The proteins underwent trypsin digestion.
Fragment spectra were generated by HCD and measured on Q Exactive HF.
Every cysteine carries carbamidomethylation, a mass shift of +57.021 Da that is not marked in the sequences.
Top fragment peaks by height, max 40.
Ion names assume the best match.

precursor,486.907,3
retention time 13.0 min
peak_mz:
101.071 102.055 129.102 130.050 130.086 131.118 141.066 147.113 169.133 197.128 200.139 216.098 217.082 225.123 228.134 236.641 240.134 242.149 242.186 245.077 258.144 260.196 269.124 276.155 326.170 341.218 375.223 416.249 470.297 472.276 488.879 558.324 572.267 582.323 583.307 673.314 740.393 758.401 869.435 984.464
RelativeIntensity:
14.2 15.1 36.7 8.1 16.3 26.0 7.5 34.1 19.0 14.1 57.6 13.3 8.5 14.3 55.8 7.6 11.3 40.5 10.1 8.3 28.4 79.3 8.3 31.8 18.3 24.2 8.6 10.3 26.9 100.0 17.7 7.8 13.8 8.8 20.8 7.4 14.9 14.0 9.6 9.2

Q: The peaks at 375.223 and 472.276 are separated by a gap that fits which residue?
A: A residue mass of 97.053, that of proline (P), matches the observed gap of 97.053.

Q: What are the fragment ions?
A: y1 +K at 147.113 | y2 +E at 276.155 | y3 +V at 375.223 | y4 +P at 472.276 | y4(2+) at 236.641 | y7 +GTQ at 758.401 | y12(2+) at 673.314 | b2 +LQ at 242.149 | b5 +NTD at 572.267 | y1-18 at 129.102 | y1-17 at 130.086 | y2-18 at 258.144 | y5-18 at 582.323 | y5-17 at 583.307 | y7-18 at 740.393 | y8-18 at 869.435 | y9-18 at 984.464 | b2-17 at 225.123 | int(PV-28) at 169.133 | int(PV) at 197.128 | int(NT) at 216.098 | int(TD) at 217.082 | int(DE) at 245.077 | int(PVE) at 326.170 | imm. Q at 101.071 | imm. E at 102.055

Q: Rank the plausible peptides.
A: LQNTDEGTQPVEK
Estimated probability: 0.99

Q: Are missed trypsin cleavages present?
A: No missed cleavages.